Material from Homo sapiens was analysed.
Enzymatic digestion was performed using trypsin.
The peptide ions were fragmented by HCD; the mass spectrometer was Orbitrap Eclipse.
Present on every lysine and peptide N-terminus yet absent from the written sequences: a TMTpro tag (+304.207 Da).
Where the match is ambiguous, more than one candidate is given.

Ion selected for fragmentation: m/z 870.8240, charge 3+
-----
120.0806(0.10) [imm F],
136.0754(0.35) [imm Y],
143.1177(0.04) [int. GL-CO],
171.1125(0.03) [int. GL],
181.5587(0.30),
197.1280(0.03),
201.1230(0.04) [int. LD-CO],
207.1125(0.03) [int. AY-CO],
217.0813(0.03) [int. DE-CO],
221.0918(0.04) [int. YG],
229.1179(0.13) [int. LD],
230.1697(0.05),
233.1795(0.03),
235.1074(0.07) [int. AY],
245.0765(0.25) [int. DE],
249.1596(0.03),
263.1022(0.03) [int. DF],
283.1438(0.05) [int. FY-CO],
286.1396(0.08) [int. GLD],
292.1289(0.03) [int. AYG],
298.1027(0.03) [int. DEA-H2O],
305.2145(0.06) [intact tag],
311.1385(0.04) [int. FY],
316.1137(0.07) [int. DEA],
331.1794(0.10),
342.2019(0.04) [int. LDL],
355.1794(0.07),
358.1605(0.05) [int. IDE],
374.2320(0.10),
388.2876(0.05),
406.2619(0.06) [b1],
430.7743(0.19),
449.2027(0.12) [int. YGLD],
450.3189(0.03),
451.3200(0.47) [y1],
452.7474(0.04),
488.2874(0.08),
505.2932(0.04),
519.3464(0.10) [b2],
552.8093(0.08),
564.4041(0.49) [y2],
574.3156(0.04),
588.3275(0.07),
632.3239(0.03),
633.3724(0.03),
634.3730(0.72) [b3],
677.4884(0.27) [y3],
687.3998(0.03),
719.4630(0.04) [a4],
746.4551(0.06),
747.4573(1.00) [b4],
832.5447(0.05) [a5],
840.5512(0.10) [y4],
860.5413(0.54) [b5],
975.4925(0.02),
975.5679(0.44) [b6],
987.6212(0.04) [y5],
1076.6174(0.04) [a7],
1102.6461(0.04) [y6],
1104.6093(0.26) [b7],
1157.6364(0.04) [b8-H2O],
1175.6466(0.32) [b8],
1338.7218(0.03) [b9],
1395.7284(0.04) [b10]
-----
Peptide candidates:
* TLDLIDEAYGLDFYILK: 99%
Molecular formula: C111[13C]14H194N20[15N]4O35 | Precursor mass error: +0.5 ppm | Matched intensity: 82% | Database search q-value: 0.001 | Protein: Large ribosomal subunit protein bL28m (MRPL28, Q13084) | Taxon: Homo sapiens | Stretches of unproven order: none